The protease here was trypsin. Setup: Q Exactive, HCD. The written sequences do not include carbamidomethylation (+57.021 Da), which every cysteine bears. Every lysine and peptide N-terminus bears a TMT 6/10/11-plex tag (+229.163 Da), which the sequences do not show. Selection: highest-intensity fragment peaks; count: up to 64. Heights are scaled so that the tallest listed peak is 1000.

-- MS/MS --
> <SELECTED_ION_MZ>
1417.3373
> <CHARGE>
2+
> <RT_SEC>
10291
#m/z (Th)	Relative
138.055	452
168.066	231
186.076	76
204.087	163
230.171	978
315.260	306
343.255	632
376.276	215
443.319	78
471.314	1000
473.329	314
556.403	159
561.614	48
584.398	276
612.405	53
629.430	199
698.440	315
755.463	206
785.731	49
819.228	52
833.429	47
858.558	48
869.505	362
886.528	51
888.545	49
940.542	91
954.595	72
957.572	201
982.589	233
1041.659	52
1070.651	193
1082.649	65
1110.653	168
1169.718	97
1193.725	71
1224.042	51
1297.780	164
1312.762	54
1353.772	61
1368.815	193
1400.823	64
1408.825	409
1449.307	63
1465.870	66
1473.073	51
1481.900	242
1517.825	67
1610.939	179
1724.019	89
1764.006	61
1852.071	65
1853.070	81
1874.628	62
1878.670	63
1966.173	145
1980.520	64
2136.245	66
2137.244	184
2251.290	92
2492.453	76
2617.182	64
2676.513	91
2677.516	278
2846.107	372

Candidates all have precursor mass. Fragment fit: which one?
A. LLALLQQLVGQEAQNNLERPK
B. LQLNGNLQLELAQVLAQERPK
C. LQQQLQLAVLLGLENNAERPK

B
Matching the b and y ions to the spectrum gives 4 for A, 24 for B and 5 for C.

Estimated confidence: 0.99
Ions assigned:
- 230.171: tag ion
- 315.260: a1
- 343.255: b1
- 376.276: y1
- 443.319: a2
- 471.314: b2
- 473.329: y2
- 556.403: a3
- 584.398: b3
- 612.405: y3-NH3
- 629.430: y3
- 698.440: b4
- 755.463: b5
- 869.505: b6
- 886.528: y5
- 940.542: y6-NH3
- 954.595: a7
- 957.572: y6
- 982.589: b7
- 1070.651: y7
- 1082.649: a8
- 1110.653: b8
- 1169.718: y8
- 1297.780: y9
- 1368.815: y10
- 1408.825: p-NH3++
- 1465.870: b11
- 1481.900: y11
- 1610.939: y12
- 1724.019: y13
- 1764.006: b14
- 1852.071: y14
- 1853.070: y14 13C
- 2136.245: y17